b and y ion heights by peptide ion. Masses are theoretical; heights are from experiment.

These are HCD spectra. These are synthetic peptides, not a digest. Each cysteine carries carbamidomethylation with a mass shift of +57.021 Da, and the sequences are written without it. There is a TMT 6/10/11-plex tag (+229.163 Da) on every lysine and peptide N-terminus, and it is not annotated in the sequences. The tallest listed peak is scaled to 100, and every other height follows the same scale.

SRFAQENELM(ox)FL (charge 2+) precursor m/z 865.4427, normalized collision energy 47
* 132.1019  5 (y_1)
* 279.1703  17 (y_2)
* 317.2022  12 (b_1)
* 473.3033  16 (b_2)
* 474.7587  68 (b_6++)
* 531.7802  100 (b_7++)
* 596.3014  78 (b_8++)
* 620.3718  5 (b_3)
* 652.8434  9 (b_9++)
* 691.4089  16 (b_4)
* 819.4675  10 (b_5)
* 948.5101  19 (b_6)
* 1062.5530  21 (b_7)
* 1191.5956  22 (b_8)
* 1304.6797  2 (b_9)

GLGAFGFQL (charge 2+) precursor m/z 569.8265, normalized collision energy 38
* 132.1019  5 (y_1)
* 260.1605  5 (y_2)
* 287.1917  3 (b_1)
* 400.2757  6 (b_2)
* 457.2972  16 (b_3)
* 528.3343  61 (b_4)
* 675.4027  30 (b_5)
* 732.4242  100 (b_6)
* 879.4926  16 (b_7)
* 1007.5512  2 (b_8)

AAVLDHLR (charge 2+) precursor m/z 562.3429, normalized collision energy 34
* 175.1190  31 (y_1)
* 288.2030  5 (y_2)
* 301.2073  12 (b_1)
* 372.2444  11 (b_2)
* 418.7450  21 (b_6++)
* 425.2619  100 (y_3)
* 471.3128  13 (b_3)
* 475.2870  5 (b_7++)
* 540.2889  2 (y_4)
* 584.3969  6 (b_4)
* 653.3729  4 (y_5)
* 699.4238  91 (b_5)
* 752.4413  4 (y_6)
* 823.4785  9 (y_7)
* 836.4828  11 (b_6)
* 949.5668  6 (b_7)